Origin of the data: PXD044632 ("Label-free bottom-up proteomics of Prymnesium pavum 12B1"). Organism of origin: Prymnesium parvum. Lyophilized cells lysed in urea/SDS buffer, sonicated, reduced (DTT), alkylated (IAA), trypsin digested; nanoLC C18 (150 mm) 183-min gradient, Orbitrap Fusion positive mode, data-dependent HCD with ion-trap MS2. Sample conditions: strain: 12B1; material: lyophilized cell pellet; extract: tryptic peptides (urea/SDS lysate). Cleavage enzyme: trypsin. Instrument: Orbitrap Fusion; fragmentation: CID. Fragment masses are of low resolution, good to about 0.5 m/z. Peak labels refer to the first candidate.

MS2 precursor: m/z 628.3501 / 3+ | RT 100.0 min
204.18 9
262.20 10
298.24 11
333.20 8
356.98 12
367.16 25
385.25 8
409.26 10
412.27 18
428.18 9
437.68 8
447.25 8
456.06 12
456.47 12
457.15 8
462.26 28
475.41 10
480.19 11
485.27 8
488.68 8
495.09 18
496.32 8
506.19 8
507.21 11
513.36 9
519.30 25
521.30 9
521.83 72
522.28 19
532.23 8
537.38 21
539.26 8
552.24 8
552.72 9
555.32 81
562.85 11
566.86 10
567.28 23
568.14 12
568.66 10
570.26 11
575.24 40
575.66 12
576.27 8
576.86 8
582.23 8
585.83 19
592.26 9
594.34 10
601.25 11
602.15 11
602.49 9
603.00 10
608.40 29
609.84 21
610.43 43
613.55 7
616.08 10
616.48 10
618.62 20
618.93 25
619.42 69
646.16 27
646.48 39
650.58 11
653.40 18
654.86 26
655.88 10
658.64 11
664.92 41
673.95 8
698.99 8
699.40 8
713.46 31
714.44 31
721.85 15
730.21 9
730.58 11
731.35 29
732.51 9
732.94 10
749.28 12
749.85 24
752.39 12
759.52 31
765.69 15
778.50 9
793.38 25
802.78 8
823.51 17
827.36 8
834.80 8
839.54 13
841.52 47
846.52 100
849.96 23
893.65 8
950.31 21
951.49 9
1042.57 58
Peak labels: {"262.20": "y(2) +DK", "333.20": "y(3) +A", "462.26": "y(4) +E", "575.24": "y(5) +I", "646.48": "y(6) +A", "759.52": "y(7) +I", "846.52": "y(8) +S", "1042.57": "y(10) +PV", "521.83": "y(10)++", "585.83": "y(11)++ +Q", "664.92": "y(13)++ +AS", "714.44": "y(14)++ +V", "749.85": "y(15)++ +A", "793.38": "y(16)++ +S", "849.96": "y(17)++ +L", "298.24": "b(3) +ALL", "385.25": "b(4) +S", "555.32": "b(6) +AV", "713.46": "b(8) +AS", "841.52": "b(9) +Q", "519.30": "b(11)++ +PV", "562.85": "b(12)++ +S", "619.42": "b(13)++ +I", "537.38": "b(6)-H2O", "608.40": "b(7)-H2O", "610.43": "b(13)-H2O++", "802.78": "b(17)-H2O++"}
Best candidate: ALLSAVASQPVSIAIEADK
Confidence: 0.99
Close rivals: n/a
Modified residues: none | Molecular formula: C83H143N21O28 | Calculated mass: 1882.0411 Da | Explained intensity: 52% | Cleavages seen: 14 of 18 | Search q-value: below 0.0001 | Precursor neutral mass: 1882.028 Da | Order not shown by the fragments: A1-L2, A7-S8, P10-V11, D18-K19